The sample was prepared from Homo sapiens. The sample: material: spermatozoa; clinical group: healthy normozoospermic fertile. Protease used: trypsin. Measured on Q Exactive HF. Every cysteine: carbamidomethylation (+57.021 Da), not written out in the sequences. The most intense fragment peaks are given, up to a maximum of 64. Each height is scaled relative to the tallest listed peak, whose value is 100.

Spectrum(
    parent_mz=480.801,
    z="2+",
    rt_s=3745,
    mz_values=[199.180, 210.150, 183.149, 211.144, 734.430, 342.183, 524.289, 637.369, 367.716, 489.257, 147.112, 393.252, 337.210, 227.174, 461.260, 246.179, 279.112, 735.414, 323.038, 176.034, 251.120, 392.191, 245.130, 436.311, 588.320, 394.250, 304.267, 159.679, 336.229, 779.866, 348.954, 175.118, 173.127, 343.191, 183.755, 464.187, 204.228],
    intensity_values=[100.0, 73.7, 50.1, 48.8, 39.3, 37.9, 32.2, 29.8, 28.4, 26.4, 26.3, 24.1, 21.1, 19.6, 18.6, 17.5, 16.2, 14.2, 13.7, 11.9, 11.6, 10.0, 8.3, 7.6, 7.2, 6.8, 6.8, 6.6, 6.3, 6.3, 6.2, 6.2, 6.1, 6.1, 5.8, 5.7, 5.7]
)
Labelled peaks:
  147.11 y_1+ +K
  246.18 y_2+ +V
  393.25 y_3+ +F
  524.29 y_4+ +M
  637.37 y_5+ +L
  734.43 y_6+ +P
  367.72 y_6++
  227.17 b_2+ +LL
  199.18 a_2+
  183.15 internal-LP-CO
  211.14 internal-LP
  245.13 internal-LM
  342.18 internal-PLM
  588.32 internal-PLMFV
Peptide: LLPLMFVK
Match confidence: 0.99
Chemical formula: C48H81N9O9S
Theoretical neutral mass: 959.5878 Da
Cleavages seen: 6 of 7
Protein match: Golgi-associated RAB2 interactor protein 6 (GARIN6, Q8NEG0)
Residues: 120-127
Taxon: Homo sapiens
Neutral mass: 959.587 Da